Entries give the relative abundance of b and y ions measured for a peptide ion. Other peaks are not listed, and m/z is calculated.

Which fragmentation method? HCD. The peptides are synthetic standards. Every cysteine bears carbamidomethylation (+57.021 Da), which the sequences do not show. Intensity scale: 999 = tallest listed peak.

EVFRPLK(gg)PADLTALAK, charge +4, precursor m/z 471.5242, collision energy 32
• 984.562,90 "b7"
• 899.520,320 "y9"
• 802.467,150 "y8"
• 731.430,240 "y7"
• 690.885,30 "b11 2+"
• 676.401,40 "y12 2+"
• 634.343,30 "b10 2+"
• 616.403,170 "y6"
• 576.830,30 "b9 2+"
• 571.332,120 "y10 2+"
• 532.288,30 "b4"
• 503.319,989 "y5"
• 450.263,240 "y9 2+"
• 402.271,999 "y4"
• 331.234,569 "y3"
• 252.163,120 "y5 2+"
• 229.118,110 "b2"
• 218.150,749 "y2"
• 201.639,60 "y4 2+"
• 166.121,20 "y3 2+"
• 147.113,440 "y1"

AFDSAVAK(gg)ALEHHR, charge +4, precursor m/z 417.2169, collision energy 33
• 1075.576,190 "y8"
• 1004.538,130 "y7"
• 762.401,999 "y6"
• 746.371,30 "b13 2+"
• 724.374,70 "y12 2+"
• 691.363,460 "y5"
• 666.860,160 "y11 2+"
• 623.344,240 "y10 2+"
• 587.826,380 "y9 2+"
• 578.279,450 "y4"
• 538.291,869 "y8 2+"
• 502.773,360 "y7 2+"
• 492.209,20 "b5"
• 449.237,430 "y3"
• 421.172,70 "b4"
• 415.899,20 "y10 3+"
• 392.220,30 "y9 3+"
• 381.704,180 "y6 2+"
• 346.185,50 "y5 2+"
• 334.140,70 "b3"
• 312.178,350 "y2"
• 289.643,20 "y4 2+"
• 225.122,70 "y3 2+"
• 219.113,160 "b2"
• 175.119,380 "y1"

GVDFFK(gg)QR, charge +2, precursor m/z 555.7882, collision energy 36
• 954.479,999 "y6"
• 936.457,50 "b7"
• 839.452,589 "y5"
• 692.384,929 "y4"
• 545.315,639 "y3"
• 420.230,20 "y5 2+"
• 419.193,20 "b4"
• 346.696,60 "y4 2+"
• 303.178,270 "y2"
• 272.124,400 "b3"
• 175.119,220 "y1"
• 157.097,380 "b2"

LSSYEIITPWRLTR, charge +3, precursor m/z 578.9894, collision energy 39
• 1042.616,60 "y8"
• 929.532,70 "y7"
• 828.484,130 "y6"
• 811.438,819 "y13 2+"
• 767.922,599 "y12 2+"
• 724.406,260 "y11 2+"
• 693.345,20 "b6"
• 642.875,579 "y10 2+"
• 580.261,30 "b5"
• 578.353,999 "y9 2+"
• 521.811,320 "y8 2+"
• 465.269,180 "y7 2+"
• 414.746,170 "y6 2+"
• 389.251,50 "y3"
• 276.167,30 "y2"
• 201.123,170 "b2"
• 175.119,440 "y1"

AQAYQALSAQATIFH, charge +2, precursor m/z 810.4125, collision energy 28
• 1420.722,220 "y13"
• 1349.685,210 "y12"
• 1186.621,270 "y11"
• 1103.548,20 "b11"
• 1058.563,609 "y10"
• 987.526,500 "y9"
• 904.452,20 "b9"
• 874.442,719 "y8"
• 833.415,60 "b8"
• 787.410,290 "y7"
• 774.894,10 "y14 2+"
• 746.383,90 "b7"
• 716.373,160 "y6"
• 710.865,10 "y13 2+"
• 675.346,50 "y12 2+"
• 633.299,190 "b6"
• 593.814,30 "y11 2+"
• 588.314,190 "y5"
• 562.262,110 "b5"
• 517.277,170 "y4"
• 434.203,340 "b4"
• 416.229,140 "y3"
• 303.145,300 "y2"
• 271.140,999 "b3"
• 200.103,889 "b2"
• 156.077,240 "y1"
• 136.074,60 "imm. Y"